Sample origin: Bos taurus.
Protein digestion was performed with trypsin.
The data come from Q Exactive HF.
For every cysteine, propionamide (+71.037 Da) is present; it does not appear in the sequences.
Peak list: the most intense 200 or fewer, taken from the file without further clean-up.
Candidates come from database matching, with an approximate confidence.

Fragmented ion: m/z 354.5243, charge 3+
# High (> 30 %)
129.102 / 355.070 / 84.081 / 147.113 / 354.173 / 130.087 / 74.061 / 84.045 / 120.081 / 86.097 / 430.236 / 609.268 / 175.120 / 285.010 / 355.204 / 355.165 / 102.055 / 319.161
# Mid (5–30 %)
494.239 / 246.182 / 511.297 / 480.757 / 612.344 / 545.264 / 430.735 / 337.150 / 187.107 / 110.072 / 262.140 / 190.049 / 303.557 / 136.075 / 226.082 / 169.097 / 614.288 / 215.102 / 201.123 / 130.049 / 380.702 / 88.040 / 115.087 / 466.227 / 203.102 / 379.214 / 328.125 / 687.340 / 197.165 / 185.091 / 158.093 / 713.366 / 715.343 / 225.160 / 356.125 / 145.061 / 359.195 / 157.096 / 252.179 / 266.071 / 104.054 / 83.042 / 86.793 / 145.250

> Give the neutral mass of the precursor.
1060.551 Da, the result of (m/z minus 1.00728) times 3.

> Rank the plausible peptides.
TTVDRNEVK
Reliability: 0.99

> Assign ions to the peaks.
147.11 [y1] | 74.06 [y1(2+)] | 246.18 [y2] | 380.70 [y6(2+)] | 430.24 [y7(2+)] | 480.76 [y8(2+)] | 203.10 [b2] | 687.34 [b6] | 129.10 [y1-18] | 130.09 [y1-17] | 185.09 [b2-18] | 84.05 [imm E-18] | 84.08 [imm K-17] | 88.04 [imm D] | 102.06 [imm E] | 430.74 [y7(2+) 13C]

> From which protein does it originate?
Ubiquinone biosynthesis O-methyltransferase, mitochondrial (COQ3, A0AAA9T8F6), residues 91 to 99.